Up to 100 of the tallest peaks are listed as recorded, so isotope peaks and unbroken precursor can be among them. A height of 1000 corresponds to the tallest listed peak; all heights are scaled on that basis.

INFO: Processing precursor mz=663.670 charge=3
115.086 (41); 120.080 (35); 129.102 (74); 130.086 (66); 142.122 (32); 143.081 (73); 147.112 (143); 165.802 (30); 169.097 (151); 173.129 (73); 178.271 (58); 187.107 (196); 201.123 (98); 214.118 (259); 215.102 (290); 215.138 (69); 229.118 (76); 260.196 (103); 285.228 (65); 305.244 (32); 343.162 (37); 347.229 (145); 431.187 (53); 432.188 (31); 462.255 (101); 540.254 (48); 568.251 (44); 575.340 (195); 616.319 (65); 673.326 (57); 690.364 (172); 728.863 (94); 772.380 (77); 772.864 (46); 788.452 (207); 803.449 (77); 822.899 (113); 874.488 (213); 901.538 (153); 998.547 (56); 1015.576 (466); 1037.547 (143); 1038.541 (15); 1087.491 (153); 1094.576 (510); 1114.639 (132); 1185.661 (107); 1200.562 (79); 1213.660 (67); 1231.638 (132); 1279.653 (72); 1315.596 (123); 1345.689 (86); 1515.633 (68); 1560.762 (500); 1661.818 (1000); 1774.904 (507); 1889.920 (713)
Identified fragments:
* 1661.818 = y15
* 1889.920 = y17
* 1094.576 = y10
* 1774.904 = y16
* 1560.762 = y14
* 215.102 = b2
* 874.488 = y8
* 187.107 = a2
* 575.340 = y5
* 690.364 = y6
* 347.229 = y3
* 147.112 = y1
* 1037.547 = y9
* 1231.638 = y11
* 822.899 = y15-NH3++
* 260.196 = y2
* 462.255 = y4
* 201.123 = internal SL
* 728.863 = y13-NH3++
* 1345.689 = y12
* 772.380 = y14-NH3++
* 803.449 = y7
* 229.118 = internal DI
* 129.102 = y1-H2O
* 173.129 = internal SL-CO
* 215.138 = internal IT
* 130.086 = y1-NH3
* 616.319 = y11++
* 431.187 = internal TSQN
* 432.188 = internal TSQN isotope
* 1038.541 = y9 isotope
ID: VDITSQNHGYAIDIDSLK
Posterior probability: 99%
Modifications: none | Molecular formula: C86H137N23O31 | Cleavages seen: 16 of 17 | Protein: Carbamoyl phosphate synthase small chain (carA, P63729) | Observed mass: 1987.988 Da | Order not shown by the fragments: S5-Q6

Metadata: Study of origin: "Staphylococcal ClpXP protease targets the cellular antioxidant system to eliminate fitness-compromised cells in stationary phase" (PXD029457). Sample species: Staphylococcus aureus. The protease used was trypsin. Recorded on Orbitrap Fusion Lumos.